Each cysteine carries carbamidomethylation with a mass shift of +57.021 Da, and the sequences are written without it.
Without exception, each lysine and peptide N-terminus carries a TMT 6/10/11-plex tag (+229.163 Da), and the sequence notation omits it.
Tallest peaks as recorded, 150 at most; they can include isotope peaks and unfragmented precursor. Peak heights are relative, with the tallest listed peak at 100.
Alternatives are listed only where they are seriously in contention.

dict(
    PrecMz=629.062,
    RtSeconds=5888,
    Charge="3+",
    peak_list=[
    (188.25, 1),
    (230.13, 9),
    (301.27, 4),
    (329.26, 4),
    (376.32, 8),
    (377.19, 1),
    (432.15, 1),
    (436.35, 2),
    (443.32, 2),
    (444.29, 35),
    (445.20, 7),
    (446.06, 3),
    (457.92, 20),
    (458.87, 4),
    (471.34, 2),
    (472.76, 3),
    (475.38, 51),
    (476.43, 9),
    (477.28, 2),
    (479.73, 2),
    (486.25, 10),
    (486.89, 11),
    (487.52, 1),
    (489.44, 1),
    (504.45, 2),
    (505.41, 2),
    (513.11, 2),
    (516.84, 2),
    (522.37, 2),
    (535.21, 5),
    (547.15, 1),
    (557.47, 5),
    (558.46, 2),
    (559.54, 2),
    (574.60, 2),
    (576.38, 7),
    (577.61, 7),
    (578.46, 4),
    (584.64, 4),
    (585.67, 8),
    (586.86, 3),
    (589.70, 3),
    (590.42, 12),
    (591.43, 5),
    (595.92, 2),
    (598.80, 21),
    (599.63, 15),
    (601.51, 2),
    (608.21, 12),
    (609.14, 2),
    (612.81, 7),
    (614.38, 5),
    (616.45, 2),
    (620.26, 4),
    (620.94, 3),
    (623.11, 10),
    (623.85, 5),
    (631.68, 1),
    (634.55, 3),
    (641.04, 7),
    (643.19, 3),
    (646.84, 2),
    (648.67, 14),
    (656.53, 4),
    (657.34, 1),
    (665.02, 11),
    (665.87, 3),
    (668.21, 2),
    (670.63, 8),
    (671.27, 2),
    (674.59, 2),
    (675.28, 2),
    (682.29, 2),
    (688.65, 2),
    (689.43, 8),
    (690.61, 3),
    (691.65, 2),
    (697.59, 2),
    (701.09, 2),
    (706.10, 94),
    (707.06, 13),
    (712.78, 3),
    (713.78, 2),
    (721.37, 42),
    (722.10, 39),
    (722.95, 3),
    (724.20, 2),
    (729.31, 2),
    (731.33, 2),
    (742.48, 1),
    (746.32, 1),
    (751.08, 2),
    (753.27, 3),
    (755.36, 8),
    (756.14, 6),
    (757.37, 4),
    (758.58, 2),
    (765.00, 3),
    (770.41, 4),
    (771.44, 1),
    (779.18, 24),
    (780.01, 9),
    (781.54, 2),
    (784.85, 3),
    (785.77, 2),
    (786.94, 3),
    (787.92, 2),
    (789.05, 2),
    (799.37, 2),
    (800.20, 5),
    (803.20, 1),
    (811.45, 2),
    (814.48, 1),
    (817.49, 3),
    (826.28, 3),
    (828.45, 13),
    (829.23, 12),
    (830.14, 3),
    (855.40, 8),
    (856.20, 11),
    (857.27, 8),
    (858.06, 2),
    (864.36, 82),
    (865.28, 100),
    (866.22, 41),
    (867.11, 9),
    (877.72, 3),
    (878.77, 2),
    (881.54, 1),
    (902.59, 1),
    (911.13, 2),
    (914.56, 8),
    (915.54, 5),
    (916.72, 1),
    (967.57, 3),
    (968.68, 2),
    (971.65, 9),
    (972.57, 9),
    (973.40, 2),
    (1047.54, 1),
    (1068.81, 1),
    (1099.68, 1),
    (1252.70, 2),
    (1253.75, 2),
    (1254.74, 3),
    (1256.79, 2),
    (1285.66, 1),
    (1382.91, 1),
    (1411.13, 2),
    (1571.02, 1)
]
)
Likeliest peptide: VDLKGPQVDVK (firm)
Chemical formula: C77[13C]12H152N17[15N]3O23
Theoretical neutral mass: 1884.1653 Da
Cleavages seen: 8 of 10
Protein match: Protein AHNAK2 (AHNAK2, Q8IVF2)
Protein positions: 4559-4569
Stretches of unproven order: K4-P6
Fragment matches: 301.27 a(1) | 329.26 b(1) | 376.32 y(1) | 377.19 y(1) isotope | 444.29 b(2) | 445.20 b(2) isotope | 457.92 y(6)(2+) or b(4)(2+) | 475.38 y(2) | 476.43 y(2) isotope | 486.25 y(7)(2+) or b(5)(2+) | 557.47 b(3) | 558.46 b(3) isotope | 590.42 y(3) | 591.43 y(3) isotope | 598.80 b(7)(2+) | 623.11 p-H2O(3+) | 648.67 b(8)(2+) | 665.02 y(8)(2+) | 689.43 y(4) | 690.61 y(4) isotope | 706.10 b(9)(2+) | 721.37 y(9)(2+) | 755.36 b(10)(2+) | 779.18 y(10)(2+) | 817.49 y(5) | 971.65 y(7) or b(5)

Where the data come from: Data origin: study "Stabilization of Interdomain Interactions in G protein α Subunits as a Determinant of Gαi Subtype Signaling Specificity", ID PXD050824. Species of origin: Homo sapiens. On-bead tryptic digestion of proximity-labeled proteins, TMT 11-plex labeling, high-pH reversed-phase fractionation into eight fractions; nanoLC C18 50 cm, Orbitrap Fusion with multinotch SPS-MS3 quantitation. Cleaved with trypsin. Fragment spectra were generated by CID and measured on Orbitrap Fusion. Low-resolution MS/MS; allow 0.5 m/z on fragment masses.